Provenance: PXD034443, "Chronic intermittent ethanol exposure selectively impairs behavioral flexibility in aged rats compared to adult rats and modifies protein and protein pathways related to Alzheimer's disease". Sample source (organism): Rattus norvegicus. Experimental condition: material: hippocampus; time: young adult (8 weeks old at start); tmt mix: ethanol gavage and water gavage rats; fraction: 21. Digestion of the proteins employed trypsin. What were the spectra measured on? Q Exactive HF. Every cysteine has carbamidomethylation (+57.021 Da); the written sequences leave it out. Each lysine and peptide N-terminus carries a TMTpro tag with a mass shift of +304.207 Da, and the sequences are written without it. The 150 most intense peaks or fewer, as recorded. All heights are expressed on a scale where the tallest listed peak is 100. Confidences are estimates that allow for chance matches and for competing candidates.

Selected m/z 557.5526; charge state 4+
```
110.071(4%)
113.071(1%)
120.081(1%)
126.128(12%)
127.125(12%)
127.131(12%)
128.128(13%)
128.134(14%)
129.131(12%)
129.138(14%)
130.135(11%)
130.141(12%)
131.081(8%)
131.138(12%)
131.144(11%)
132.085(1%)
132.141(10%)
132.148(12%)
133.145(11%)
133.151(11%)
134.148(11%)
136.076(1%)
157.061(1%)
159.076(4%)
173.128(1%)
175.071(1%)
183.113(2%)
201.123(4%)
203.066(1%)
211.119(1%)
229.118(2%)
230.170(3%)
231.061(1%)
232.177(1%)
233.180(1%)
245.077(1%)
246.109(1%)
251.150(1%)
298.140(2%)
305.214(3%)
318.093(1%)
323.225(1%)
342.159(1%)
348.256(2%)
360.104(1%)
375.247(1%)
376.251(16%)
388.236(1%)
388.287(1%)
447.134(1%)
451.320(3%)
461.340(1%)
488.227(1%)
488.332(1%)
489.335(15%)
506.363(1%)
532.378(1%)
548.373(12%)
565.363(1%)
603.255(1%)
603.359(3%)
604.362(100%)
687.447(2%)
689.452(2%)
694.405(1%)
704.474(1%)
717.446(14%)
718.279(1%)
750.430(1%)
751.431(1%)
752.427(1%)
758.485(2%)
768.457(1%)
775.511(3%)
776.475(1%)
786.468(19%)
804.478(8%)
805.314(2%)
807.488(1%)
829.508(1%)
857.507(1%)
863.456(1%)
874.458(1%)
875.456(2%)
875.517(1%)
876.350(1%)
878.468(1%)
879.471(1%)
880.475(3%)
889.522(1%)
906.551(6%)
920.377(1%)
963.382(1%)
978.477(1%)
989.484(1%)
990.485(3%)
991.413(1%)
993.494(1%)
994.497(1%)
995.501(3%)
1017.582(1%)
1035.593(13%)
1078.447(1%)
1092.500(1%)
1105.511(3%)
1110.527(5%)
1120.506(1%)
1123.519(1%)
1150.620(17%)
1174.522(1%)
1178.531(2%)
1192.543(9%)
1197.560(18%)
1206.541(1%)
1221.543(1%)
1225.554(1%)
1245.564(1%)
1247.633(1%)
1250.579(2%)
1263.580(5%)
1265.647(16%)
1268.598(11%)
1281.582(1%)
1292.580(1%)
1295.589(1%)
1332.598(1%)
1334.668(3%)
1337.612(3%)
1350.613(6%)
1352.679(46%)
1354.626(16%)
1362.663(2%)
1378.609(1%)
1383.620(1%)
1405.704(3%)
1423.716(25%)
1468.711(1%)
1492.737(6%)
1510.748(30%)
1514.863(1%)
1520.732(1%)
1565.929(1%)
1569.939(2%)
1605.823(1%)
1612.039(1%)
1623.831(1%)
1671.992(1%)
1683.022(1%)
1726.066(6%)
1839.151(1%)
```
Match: ALDISASDDEMARPK
Reliability: 99%
Modified residues: only the fixed ones; Chemical formula: C82[13C]14H161N21[15N]4O32S; Precursor mass error: +0.1 ppm; Matched intensity: 78%; Residues whose order the peaks leave open: none
Peak annotations: 451.320 (y1), 548.373 (y2), 704.474 (y3), 775.511 (y4), 906.551 (y5), 1035.593 (y6), 1150.620 (y7), 1265.647 (y8), 1352.679 (y9), 1423.716 (y10), 1510.748 (y11), 1623.831 (y12), 376.251 (b1), 489.335 (b2), 604.362 (b3), 717.446 (b4), 804.478 (b5), 875.517 (b6), 687.447 (y3-NH3), 758.485 (y4-NH3), 889.522 (y5-NH3), 1017.582 (y6-H2O), 1247.633 (y8-H2O), 1334.668 (y9-H2O), 1405.704 (y10-H2O), 1492.737 (y11-H2O), 1605.823 (y12-H2O), 786.468 (b5-H2O), 857.507 (b6-H2O), 348.256 (a1), 461.340 (a2), 689.452 (a4), 131.081 (internal SA-CO), 159.076 (internal SA), 173.128 (internal IS-CO), 175.071 (internal SD-CO), 183.113 (internal IS-H2O), 201.123 (internal IS), 203.066 (internal SD), 229.118 (internal LD), 231.061 (internal DD), 245.077 (internal DE), 246.109 (internal SAS), 318.093 (internal SDD), 360.104 (internal DDE), 447.134 (internal SDDE), 488.227 (internal EMAR), 305.214 (cleaved tag), 126.128 (tag reporter), 127.125 (tag reporter), 127.131 (tag reporter), 128.128 (tag reporter), 128.134 (tag reporter), 129.131 (tag reporter), 129.138 (tag reporter), 130.135 (tag reporter), 130.141 (tag reporter), 131.138 (tag reporter), 131.144 (tag reporter), 132.141 (tag reporter), 132.148 (tag reporter), 133.145 (tag reporter), 133.151 (tag reporter), 134.148 (tag reporter), 132.085 (internal SA-CO isotope)